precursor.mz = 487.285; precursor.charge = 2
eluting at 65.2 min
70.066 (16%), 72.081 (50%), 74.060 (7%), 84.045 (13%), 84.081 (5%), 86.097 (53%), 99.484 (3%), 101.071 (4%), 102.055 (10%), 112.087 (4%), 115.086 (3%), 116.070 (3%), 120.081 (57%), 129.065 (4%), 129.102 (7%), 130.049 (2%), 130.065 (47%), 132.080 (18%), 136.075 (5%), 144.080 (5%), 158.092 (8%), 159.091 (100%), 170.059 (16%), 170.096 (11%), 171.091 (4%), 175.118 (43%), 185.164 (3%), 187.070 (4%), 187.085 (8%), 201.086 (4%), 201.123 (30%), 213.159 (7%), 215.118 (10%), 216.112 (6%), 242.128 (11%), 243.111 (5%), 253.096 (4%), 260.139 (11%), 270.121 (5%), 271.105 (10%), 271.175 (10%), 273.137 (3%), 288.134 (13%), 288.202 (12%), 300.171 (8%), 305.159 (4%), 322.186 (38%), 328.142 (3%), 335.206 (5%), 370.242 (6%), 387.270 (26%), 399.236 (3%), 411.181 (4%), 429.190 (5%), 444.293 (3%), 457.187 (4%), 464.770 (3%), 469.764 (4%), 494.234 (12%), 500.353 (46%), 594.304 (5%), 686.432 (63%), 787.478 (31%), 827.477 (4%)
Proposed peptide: WTWIVLR 99%
Molecular formula: C49H72N12O9; Calculated mass: 972.5545 Da; Protein match: V-type proton ATPase subunit a (PHATRDRAFT_28794, B7G3I2); Location: 296-302; Taxon: Phaeodactylum tricornutum
Peak assignments: [(72.08, "imm. V"), (74.06, "imm. T"), (86.10, "imm. L/I"), (112.09, "imm. R-NH3"), (158.09, "y1-NH3"), (159.09, "imm. W"), (175.12, "y1"), (185.16, "internal-IV-CO"), (213.16, "internal-IV"), (260.14, "a2"), (270.12, "b2-H2O"), (271.18, "y2-NH3"), (288.13, "b2"), (288.20, "y2"), (300.17, "internal-WI"), (335.21, "y5-NH3^2"), (370.24, "y3-NH3"), (387.27, "y3"), (399.24, "internal-WIV"), (500.35, "y4"), (686.43, "y5"), (787.48, "y6")]

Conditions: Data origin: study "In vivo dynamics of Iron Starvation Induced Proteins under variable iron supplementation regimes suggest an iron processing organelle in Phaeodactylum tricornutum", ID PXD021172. The sample derives from Phaeodactylum tricornutum. Sample details: material: cells. Proteolytic enzyme: trypsin. The peptides were measured on Q Exactive Plus.